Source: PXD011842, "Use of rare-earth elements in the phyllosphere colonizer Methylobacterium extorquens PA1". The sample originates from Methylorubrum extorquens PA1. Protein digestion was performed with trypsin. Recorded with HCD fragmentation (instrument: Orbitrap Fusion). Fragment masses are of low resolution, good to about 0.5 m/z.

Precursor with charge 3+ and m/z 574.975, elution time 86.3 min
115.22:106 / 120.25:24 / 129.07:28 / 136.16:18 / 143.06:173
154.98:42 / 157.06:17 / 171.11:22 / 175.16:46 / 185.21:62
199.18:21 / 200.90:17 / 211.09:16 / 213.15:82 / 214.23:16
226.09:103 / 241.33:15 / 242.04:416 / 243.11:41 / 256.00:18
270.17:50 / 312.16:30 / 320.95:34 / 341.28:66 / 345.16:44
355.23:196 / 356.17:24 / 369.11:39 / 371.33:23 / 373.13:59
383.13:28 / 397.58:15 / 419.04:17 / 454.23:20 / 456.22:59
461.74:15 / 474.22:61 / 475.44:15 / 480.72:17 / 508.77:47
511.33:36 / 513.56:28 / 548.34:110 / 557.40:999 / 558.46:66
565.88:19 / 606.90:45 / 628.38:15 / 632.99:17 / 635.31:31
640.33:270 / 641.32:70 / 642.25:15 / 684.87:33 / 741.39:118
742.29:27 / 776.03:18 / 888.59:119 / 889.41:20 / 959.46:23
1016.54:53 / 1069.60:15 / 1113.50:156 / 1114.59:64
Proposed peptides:
1) [Carbamyl]-VVLVGVPGAFTPAC[Carbamidomethyl]HR: very likely
PTMs: carbamylation on the N-terminus and carbamidomethylation on C14
Chemical formula: C77H123N23O20S
Monoisotopic mass: 1721.9035 Da
Matched intensity: 72%
Bonds covered: 13 of 15
Order not shown by the fragments: P12-C14
Interpreted peaks: 115.22 (a1+), 120.25 (F immonium), 143.06 (b1+), 175.16 (y1+), 242.04 (b2+), 312.16 (y2+), 355.23 (b3+), 356.17 (b3+ 13C), 371.33 (y6++), 508.77 (y9++), 511.33 (b5+), 548.34 (y10-H2O++), 557.40 (y10++), 606.90 (y11++), 635.31 (y12++), 640.33 (y5+), 641.32 (y5+ 13C), 684.87 (y13++), 741.39 (y6+), 742.29 (y6+ 13C), 888.59 (y7+), 889.41 (y7+ 13C), 959.46 (y8+), 1016.54 (y9+), 1113.50 (y10+), 1114.59 (y10+ 13C)